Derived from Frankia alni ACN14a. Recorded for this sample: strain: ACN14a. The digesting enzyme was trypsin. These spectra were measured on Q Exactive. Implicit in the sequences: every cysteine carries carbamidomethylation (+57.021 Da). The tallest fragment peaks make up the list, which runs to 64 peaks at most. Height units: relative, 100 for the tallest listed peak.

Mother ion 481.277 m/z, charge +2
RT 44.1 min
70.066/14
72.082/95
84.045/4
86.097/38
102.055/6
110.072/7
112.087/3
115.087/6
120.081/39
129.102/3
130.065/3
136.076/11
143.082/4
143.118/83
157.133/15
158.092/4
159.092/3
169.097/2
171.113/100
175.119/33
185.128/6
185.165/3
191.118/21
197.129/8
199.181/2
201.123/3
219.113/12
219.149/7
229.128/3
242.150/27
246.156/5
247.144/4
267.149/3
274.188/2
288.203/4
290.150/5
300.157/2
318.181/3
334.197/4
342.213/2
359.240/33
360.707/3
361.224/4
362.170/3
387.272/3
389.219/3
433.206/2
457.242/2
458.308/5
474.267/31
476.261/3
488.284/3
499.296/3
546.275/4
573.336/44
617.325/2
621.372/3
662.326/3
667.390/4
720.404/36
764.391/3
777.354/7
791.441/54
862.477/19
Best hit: VAAFVDLAR
Confidence: high
Elemental formula: C44H72N12O12; Intensity explained: 86%; Cleavages seen: 8 of 8; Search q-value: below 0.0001; Taxon: Frankia alni
Ion assignments: 72.082 -> immonium V, 86.097 -> immonium L/I, 112.087 -> immonium R-NH3, 115.087 -> int(AA-CO), 120.081 -> immonium F, 143.082 -> int(AA), 143.118 -> a2, 157.133 -> int(LA-CO), 158.092 -> y1-NH3, 171.113 -> b2, 175.119 -> y1, 185.128 -> int(LA), 191.118 -> int(AF-CO), 219.113 -> int(AF), 219.149 -> int(FV-CO), 229.128 -> y2-NH3, 242.150 -> b3, 246.156 -> y2, 247.144 -> int(FV), 290.150 -> int(AAF), 300.157 -> int(DLA), 318.181 -> int(AFV), 342.213 -> y3-NH3, 359.240 -> y3, 360.707 -> y6++, 361.224 -> a4, 362.170 -> int(FVD), 389.219 -> b4, 433.206 -> int(AFVD), 457.242 -> y4-NH3, 474.267 -> y4, 488.284 -> b5, 573.336 -> y5, 720.404 -> y6, 791.441 -> y7, 862.477 -> y8